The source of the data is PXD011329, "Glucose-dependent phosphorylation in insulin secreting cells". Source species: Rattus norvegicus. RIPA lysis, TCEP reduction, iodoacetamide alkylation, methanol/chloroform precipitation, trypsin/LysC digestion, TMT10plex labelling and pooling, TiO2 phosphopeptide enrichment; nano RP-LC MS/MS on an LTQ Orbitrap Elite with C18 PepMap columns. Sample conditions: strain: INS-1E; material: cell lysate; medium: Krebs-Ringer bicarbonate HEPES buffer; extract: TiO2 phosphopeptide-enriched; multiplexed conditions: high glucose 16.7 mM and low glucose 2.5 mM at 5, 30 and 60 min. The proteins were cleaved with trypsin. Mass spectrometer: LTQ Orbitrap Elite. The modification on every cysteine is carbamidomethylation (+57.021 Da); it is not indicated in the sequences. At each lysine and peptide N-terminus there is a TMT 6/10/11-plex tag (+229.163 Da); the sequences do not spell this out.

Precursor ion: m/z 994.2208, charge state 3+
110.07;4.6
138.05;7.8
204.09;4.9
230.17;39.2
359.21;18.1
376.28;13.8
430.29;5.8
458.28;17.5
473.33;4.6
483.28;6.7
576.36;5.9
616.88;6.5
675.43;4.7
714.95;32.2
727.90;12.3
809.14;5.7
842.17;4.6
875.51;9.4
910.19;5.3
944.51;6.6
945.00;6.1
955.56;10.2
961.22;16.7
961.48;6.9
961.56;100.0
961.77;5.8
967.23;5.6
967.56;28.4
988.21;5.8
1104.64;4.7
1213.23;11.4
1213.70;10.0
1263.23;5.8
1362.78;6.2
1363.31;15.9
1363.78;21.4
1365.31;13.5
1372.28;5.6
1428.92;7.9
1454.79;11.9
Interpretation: EVPSKEEQS[+79.9663]PVKAEVAEK
Est. probability: 0.75
Next best: EVPS[+79.9663]KEEQSPVKAEVAEK (prob. 0.10)
Source protein: Microtubule-associated protein 1B (Map1b, P15205)
Position in protein: 606-623
Taxon: Rattus norvegicus
Observed mass: 2979.641 Da
What each peak is, assuming the first: {"376.28": "y1", "576.36": "y3", "675.43": "y4", "875.51": "y6", "616.88": "y7 2+", "714.95": "y9 2+", "359.21": "b1", "458.28": "b2", "1454.79": "b9-H3PO4", "727.90": "b9-H3PO4 2+", "1104.64": "b14-H3PO4 2+", "430.29": "a2", "961.56": "precursor-H3PO4 3+", "988.21": "precursor-H2O 3+", "230.17": "whole tag"}